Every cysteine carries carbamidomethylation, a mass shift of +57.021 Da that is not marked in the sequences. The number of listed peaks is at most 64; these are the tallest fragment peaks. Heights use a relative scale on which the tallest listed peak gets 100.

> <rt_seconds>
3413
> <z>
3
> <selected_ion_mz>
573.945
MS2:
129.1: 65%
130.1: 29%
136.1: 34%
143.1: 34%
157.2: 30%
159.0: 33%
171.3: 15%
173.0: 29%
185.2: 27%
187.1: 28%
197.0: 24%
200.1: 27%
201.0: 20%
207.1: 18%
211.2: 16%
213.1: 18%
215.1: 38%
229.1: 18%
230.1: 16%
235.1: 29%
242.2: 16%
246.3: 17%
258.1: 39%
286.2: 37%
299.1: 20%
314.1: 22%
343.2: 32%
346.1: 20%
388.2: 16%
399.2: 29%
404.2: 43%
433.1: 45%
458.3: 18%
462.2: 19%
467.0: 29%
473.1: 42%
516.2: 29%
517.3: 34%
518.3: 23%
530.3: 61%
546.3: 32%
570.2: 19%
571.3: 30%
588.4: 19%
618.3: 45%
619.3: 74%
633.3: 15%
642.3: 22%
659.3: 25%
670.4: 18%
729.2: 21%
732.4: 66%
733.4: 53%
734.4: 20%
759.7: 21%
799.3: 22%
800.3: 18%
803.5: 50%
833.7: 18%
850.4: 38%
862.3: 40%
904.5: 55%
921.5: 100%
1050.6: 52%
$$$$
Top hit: RNWNVEFDDAGAIGR
Match confidence: firm
Other possibilities: -
Chemical formula: C74H110N24O24
Calculated mass: 1718.8125 Da
Cleavages seen: 7 of 14
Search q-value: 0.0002
From protein: Glycine--tRNA ligase (glyS, A0R0R9)
Species: Mycolicibacterium smegmatis
Precursor neutral mass: 1718.813 Da
Ions assigned:
mz,ion
921.5,y9
129.1,a1
1050.6,y10
286.2,b4 2+
136.1,b2 2+
159.0,imm. W
571.3,b4
157.2,y1-H2O
659.3,y7
799.3,b6
670.4,b5
229.1,b3 2+
388.2,y8 2+

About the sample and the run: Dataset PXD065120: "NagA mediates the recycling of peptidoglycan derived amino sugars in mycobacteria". Species sampled: Mycolicibacterium smegmatis. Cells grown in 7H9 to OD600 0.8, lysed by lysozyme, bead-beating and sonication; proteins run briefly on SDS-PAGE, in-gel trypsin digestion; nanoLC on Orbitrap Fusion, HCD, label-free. Digestion of the proteins employed trypsin. The data come from Orbitrap Fusion. Fragment masses are of low resolution, good to about 0.5 m/z.